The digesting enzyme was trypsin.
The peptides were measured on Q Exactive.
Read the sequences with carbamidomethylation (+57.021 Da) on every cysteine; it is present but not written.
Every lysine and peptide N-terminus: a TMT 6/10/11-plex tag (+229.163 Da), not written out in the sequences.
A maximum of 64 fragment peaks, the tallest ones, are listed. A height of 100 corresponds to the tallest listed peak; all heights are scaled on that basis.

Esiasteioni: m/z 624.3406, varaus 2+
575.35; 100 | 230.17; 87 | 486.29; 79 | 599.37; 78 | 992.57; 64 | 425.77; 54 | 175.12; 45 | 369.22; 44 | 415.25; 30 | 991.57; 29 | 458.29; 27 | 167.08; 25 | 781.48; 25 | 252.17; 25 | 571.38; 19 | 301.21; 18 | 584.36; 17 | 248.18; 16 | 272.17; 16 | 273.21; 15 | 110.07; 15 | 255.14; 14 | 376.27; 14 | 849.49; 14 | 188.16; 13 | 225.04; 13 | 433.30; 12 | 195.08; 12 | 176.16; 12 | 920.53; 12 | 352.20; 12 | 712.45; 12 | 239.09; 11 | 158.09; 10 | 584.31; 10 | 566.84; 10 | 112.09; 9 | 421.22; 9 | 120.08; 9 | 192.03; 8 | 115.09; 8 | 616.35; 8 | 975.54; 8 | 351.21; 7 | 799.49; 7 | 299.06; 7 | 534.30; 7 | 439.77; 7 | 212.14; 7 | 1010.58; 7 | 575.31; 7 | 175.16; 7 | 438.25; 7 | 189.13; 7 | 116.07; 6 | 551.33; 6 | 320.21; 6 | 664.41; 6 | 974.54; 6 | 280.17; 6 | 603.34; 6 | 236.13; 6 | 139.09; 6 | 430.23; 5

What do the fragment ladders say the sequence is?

A neutral mass of 1246.667 Da follows from the precursor at m/z 624.3406 with charge 2+.

Reading from the C-terminal end, the y series starts at water plus a proton (19.018):
y1 175.12: +156.10 = R
y2 272.17: +97.05 = P
y3 369.22: +97.05 = P
Whole peptide (MH+) minus the last y ion: 878.45 = residues not identified by this step

Reading from the N-terminal end, the b series starts at a proton (1.007):
b1 301.21: +300.20 = A with the terminal +229.16
b2 415.25: +114.04 = N
b3 486.29: +71.04 = A
b4 599.37: +113.08 = L/I
b5 712.45: +113.08 = L/I

The complement of y 369.22 lies 167.01 from b 712.45: S(+79.97)

matched_peptide = ANALLS(ph)PPR; calculated_mass = 1246.664 Da. Caveat: nothing in these steps tells L from I.

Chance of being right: 99%
What each peak is:
175.12,y(1)
272.17,y(2)
369.22,y(3)
301.21,b(1)
415.25,b(2)
486.29,b(3)
599.37,b(4)
712.45,b(5)
158.09,y(1)-NH3
255.14,y(2)-NH3
351.21,y(3)-H2O
352.20,y(3)-NH3
438.25,y(4)-H3PO4
551.33,y(5)-H3PO4
664.41,y(6)-H3PO4
849.49,y(8)-H3PO4
781.48,b(6)-H3PO4
273.21,a(1)
458.29,a(3)
571.38,a(4)
575.35,prec-H3PO4^2+
112.09,R-NH3 immonium
230.17,whole tag